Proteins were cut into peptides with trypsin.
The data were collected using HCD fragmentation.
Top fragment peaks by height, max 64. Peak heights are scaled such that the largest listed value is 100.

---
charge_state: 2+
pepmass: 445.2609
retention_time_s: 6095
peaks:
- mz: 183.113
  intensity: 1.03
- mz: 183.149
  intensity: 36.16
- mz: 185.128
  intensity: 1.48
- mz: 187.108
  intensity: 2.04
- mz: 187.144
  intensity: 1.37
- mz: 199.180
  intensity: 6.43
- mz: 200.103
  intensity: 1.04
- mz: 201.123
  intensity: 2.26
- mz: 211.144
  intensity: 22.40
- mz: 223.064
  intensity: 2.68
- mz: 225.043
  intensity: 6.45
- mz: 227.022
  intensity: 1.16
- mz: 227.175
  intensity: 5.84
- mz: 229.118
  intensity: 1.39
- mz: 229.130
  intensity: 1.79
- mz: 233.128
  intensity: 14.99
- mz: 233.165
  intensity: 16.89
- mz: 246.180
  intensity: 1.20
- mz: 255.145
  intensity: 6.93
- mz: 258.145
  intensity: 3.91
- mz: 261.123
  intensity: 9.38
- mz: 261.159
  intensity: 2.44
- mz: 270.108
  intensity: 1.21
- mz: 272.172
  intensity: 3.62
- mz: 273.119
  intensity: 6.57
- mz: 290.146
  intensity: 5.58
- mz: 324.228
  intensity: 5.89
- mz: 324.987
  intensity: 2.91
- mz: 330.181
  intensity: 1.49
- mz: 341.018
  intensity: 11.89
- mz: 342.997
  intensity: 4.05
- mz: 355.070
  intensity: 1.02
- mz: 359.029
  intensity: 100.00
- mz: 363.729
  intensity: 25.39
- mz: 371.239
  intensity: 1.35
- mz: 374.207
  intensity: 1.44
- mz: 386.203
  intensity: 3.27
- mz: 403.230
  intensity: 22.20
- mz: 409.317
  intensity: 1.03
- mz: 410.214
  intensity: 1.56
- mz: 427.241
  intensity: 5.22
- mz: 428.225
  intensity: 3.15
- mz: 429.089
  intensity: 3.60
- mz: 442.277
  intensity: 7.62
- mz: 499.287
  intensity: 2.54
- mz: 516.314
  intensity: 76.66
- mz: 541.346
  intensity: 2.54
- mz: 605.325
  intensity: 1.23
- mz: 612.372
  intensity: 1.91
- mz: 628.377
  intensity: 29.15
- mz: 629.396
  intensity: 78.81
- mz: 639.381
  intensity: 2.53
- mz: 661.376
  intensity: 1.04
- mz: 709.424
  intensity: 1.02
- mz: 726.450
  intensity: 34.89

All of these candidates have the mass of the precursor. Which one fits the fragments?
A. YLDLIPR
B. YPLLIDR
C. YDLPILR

(B)
Number of matched b and y ions: 3 for A, 8 for B and 2 for C.

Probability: 99%
Fragment matches:
  290.146 y2
  403.230 y3
  516.314 y4
  629.396 y5
  726.450 y6
  363.729 y6²⁺
  261.123 b2
  374.207 b3
  273.119 y2-NH3
  386.203 y3-NH3
  499.287 y4-NH3
  612.372 y5-NH3
  709.424 y6-NH3
  233.128 a2
  183.149 int PL-CO
  199.180 int LL-CO
  201.123 int ID-CO
  211.144 int PL
  227.175 int LL
  229.118 int ID
  324.228 int PLL
Probable co-eluting peptide: FISVAVPR (2+), giving b2 261.159, y2 272.172, y3 371.239, y4 442.277, y5 541.346, y6 628.377